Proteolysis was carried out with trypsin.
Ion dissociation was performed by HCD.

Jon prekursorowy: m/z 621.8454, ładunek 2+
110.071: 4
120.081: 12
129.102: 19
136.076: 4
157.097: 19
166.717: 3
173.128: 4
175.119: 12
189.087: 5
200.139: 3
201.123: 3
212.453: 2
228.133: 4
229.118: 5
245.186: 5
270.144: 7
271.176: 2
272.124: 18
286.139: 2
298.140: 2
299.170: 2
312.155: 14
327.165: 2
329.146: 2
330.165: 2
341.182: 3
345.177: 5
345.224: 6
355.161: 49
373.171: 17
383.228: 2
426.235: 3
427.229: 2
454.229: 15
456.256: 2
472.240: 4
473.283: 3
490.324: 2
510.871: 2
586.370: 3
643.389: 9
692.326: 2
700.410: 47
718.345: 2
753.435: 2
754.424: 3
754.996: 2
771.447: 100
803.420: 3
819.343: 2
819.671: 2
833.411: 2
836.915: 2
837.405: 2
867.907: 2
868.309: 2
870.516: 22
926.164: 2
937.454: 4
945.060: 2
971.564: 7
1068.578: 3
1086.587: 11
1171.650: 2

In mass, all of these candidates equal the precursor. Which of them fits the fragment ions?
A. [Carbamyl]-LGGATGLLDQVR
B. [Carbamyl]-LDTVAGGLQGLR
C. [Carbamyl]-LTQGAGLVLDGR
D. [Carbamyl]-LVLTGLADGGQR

Chosen: B ([Carbamyl]-LDTVAGGLQGLR). Matching b and y ions: 4 for A, 15 for B, 4 for C and 4 for D.

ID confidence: 99%
Peak labels: a1 129.102 | b1 157.097 | TV-CO internal 173.128 | y1 175.119 | TV internal 201.123 | VAG internal 228.133 | y2-NH3 271.176 | b2 272.124 | GLQ internal 299.170 | a3 345.177 | y3 345.224 | b3-H2O 355.161 | b3 373.171 | b4-H2O 454.229 | y4-NH3 456.256 | b4 472.240 | y4 473.283 | y5 586.370 | y6 643.389 | y7 700.410 | y8-NH3 754.424 | y8 771.447 | y9 870.516 | y10 971.564 | b11 1068.578 | y11 1086.587